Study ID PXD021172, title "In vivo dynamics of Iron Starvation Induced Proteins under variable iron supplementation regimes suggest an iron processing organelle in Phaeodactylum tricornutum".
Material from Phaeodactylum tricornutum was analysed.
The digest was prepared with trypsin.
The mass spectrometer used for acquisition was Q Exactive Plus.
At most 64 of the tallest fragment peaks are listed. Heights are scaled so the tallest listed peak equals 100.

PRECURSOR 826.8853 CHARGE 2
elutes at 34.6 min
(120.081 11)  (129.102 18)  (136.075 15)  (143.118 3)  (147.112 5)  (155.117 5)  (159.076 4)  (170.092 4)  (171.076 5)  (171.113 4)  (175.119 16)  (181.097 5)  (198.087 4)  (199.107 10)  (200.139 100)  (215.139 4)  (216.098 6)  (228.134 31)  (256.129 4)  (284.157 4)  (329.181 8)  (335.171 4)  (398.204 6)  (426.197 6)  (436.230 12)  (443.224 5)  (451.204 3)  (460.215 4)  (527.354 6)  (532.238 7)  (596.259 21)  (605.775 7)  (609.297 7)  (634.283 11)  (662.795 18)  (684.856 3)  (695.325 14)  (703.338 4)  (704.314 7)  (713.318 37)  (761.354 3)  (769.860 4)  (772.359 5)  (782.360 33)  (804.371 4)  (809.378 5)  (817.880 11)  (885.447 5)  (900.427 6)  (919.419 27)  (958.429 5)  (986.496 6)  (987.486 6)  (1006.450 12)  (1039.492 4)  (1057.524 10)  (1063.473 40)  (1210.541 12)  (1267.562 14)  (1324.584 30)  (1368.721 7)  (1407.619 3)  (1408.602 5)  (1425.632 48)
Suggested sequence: (+57.02)-GLTGGFGSHSVC(+57.02)GGFR
Match confidence: 0.75
Next best: other (0.25)
Observed mass: 1651.756 Da
Fragment annotation: 175.119 (y1) | 436.230 (y4) | 596.259 (y5) | 695.325 (y6) | 782.360 (y7) | 919.419 (y8) | 460.215 (y8^2) | 1006.450 (y9) | 1063.473 (y10) | 532.238 (y10^2) | 1210.541 (y11) | 605.775 (y11^2) | 1267.562 (y12) | 634.283 (y12^2) | 1324.584 (y13) | 662.795 (y13^2) | 1425.632 (y14) | 713.318 (y14^2) | 769.860 (y15^2) | 228.134 (b2) | 329.181 (b3) | 443.224 (b5) | 958.429 (b10) | 451.204 (y8-18^2) | 1407.619 (y14-18) | 1408.602 (y14-17) | 704.314 (y14-18^2) | 761.354 (y15-17^2) | 1039.492 (b11-18) | 200.139 (a2) | 817.880 (prec-18^2) | 159.076 (int TG) | 198.087 (int TGG-18) | 215.139 (int LT) | 216.098 (int TGG) | 120.081 (imm(F))